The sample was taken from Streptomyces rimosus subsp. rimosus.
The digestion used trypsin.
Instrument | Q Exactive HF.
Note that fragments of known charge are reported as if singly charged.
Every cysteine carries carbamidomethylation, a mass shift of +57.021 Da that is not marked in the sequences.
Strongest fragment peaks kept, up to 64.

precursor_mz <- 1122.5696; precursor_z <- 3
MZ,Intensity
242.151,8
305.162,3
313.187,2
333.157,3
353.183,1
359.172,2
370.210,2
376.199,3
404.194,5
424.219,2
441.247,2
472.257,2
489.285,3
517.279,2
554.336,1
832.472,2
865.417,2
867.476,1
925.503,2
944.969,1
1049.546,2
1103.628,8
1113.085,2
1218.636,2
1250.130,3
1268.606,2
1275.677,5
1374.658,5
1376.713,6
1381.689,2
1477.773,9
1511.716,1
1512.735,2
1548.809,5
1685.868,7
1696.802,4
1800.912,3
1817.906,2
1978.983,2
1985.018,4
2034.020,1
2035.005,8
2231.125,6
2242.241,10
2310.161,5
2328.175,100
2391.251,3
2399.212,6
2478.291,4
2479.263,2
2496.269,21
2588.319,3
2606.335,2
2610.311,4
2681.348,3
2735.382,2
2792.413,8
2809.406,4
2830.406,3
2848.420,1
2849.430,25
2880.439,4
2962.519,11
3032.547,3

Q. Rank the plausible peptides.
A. AGGFALGGEQSGHVIALDHATTGDGTLTGLMLAAR - almost certain, 99%

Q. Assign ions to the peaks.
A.
  242.151 int. ALG
  305.162 a4
  333.157 b4
  376.199 a5
  404.194 b5
  489.285 a6
  517.279 b6
  832.472 y8
  944.969 b20 2+
  1049.546 y21 2+
  1103.628 y11
  1268.606 b14
  1275.677 y13
  1376.713 y14
  1381.689 b15
  1477.773 y15
  1548.809 y16
  1685.868 y17
  1800.912 y18
  1817.906 b19
  1985.018 y20
  2391.251 y24
  2478.291 y25
  2588.319 y26-H2O
  2606.335 y26
  2735.382 y27
  2792.413 y28
  2849.430 y29
  2962.519 y30

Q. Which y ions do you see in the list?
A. y8, y11, y13, y14, y15, y16, y17, y18, y20, y21, y24, y25, y26, y27, y28, y29 and y30.

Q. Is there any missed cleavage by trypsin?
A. None present.

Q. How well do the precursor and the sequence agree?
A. Referenced to the computed m/z of 1122.5684, the error is +1.1 ppm.

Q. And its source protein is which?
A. Phosphoglucosamine mutase (glmM, A0ABY3Z3M7), residues 323 to 357.